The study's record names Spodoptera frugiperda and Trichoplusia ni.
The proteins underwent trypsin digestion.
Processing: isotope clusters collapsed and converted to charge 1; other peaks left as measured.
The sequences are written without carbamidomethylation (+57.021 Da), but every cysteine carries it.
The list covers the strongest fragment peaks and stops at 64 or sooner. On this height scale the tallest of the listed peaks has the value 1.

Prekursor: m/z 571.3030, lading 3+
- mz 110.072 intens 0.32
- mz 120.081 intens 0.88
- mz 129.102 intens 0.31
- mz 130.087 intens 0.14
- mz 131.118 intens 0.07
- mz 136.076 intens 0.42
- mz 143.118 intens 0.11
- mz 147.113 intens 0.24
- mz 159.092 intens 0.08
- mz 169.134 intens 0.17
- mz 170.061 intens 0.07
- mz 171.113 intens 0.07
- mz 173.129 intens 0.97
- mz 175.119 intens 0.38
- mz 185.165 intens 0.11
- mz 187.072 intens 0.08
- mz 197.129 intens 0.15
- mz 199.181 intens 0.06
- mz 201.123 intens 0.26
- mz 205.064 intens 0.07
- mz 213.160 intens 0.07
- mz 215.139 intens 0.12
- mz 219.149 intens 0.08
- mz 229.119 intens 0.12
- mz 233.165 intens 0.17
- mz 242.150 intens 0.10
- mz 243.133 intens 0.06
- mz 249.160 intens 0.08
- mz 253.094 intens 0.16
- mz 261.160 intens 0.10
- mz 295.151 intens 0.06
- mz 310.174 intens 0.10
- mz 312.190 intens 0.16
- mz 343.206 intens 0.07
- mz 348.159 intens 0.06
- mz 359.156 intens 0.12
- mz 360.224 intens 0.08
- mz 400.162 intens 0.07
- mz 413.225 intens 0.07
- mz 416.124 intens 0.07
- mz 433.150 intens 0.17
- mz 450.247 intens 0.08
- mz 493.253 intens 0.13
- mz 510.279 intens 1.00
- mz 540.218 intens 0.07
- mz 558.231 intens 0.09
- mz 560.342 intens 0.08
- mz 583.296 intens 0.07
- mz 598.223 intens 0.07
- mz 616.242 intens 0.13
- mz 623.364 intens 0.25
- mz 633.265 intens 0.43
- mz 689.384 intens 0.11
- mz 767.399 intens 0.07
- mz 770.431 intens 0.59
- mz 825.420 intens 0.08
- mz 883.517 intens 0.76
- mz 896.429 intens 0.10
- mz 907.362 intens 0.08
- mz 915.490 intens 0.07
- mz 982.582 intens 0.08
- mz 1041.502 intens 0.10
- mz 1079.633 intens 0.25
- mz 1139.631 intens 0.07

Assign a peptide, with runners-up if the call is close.
SIM[Oxidation]GNNPVLFLPTHR - confident

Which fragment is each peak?
y4: 510.279
a2: 173.129
imm. F: 120.081
y7: 883.517
y6: 770.431
b6: 633.265
y1: 175.119
imm. H: 110.072
b2: 201.123
y9: 1079.633
y5: 623.364
int(PV-CO): 169.134
int(M[Oxidation]GNN): 433.150
int(LF-CO): 233.165
int(LPT): 312.190
int(PV): 197.129
y4-NH3: 493.253
b6-NH3: 616.242
int(VL-CO): 185.165
int(LF): 261.160
y8: 982.582
int(VL): 213.160
y3: 413.225
int(M[Oxidation]G): 205.064
b3: 348.159
y2-NH3: 295.151

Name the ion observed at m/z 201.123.
The signal at m/z 201.123 corresponds to b2, namely the first 2 residues (SI), charge 1+.

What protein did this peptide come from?
Dihydroxyacetone phosphate acyltransferase isoform X1 (LOC118275767, A0A9R0EVJ1, Spodoptera frugiperda), residues 123 to 137 (shared; other genes: 1).

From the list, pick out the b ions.
b2, b3 and b6.

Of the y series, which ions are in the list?
y1, y3, y4, y5, y6, y7, y8 and y9.